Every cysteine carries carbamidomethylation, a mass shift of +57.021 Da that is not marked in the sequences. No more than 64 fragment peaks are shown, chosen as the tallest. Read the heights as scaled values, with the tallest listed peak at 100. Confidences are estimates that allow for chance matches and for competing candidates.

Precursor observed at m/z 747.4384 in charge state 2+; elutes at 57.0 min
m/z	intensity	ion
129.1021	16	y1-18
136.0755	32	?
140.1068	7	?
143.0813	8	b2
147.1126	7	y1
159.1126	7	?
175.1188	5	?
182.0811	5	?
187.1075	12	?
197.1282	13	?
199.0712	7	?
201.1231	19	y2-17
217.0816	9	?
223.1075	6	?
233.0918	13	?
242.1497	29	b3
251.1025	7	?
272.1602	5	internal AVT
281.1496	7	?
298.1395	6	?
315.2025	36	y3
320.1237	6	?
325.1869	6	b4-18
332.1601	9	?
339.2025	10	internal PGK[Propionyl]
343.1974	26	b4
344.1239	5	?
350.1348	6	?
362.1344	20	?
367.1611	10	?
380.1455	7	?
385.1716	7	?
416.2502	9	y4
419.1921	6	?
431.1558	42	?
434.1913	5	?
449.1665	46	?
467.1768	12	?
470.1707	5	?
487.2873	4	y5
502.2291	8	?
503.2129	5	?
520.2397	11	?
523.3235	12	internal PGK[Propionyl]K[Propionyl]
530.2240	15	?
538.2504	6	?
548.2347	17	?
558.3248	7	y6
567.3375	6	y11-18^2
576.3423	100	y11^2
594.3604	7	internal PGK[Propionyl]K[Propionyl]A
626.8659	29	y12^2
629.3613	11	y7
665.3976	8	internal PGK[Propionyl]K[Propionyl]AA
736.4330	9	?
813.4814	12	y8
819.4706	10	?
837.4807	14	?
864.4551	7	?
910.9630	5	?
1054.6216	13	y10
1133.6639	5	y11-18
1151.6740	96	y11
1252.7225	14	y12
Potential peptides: {"AAVTPGK[Propionyl]K[Propionyl]AAATPAK": "90%"}
Modifications: propionylation on K7 and propionylation on K8; Monoisotopic mass: 1492.8613 Da; Share of listed intensity explained: 54%; Bonds covered: 11 of 14; Measured neutral mass: 1492.862 Da; Stretches of unproven order: G6-K7, P13-A14

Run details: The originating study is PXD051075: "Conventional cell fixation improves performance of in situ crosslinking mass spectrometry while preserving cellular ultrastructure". Species listed for the study: Escherichia coli and Homo sapiens. Sample details: strain: A549; material: cells; treatment: 4% formaldehyde fixation; dose: 1 mM labeling reagent; time: 30 min labeling; medium: Ham's F-12K with 10% FBS. Protease used: trypsin. Instrument = Orbitrap Eclipse; fragmentation = HCD.